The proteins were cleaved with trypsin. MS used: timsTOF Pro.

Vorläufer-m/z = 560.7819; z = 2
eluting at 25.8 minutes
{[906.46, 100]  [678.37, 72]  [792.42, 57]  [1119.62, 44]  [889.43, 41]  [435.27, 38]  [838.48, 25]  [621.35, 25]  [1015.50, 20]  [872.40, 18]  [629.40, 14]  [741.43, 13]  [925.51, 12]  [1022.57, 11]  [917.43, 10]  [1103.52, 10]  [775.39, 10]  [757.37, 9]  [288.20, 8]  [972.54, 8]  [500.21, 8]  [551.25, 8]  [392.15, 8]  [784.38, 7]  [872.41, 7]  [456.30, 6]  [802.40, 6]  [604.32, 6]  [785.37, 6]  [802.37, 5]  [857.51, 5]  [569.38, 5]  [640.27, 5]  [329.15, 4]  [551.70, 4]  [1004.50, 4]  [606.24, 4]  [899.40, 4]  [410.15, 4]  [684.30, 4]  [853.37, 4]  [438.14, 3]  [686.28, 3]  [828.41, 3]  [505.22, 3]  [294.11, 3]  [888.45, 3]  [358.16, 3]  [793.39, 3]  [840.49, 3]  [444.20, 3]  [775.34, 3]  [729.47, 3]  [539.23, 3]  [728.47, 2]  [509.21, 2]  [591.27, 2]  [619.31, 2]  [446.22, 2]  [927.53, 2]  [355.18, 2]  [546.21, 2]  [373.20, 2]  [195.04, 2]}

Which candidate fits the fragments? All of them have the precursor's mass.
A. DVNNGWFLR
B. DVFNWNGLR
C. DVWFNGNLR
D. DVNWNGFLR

Result: A, DVNNGWFLR. Totals of matched b and y ions: 8 for A, 2 for B, 2 for C and 6 for D.

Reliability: very high, 99%
Explained peaks: y2 at 288.20, b3 at 329.15, y3 at 435.27, b5 at 500.21, internal NGWF at 505.22, y4-17 at 604.32, y4 at 621.35, y5 at 678.37, y6-17 at 775.39, y6 at 792.42, y7-17 at 889.43, y7 at 906.46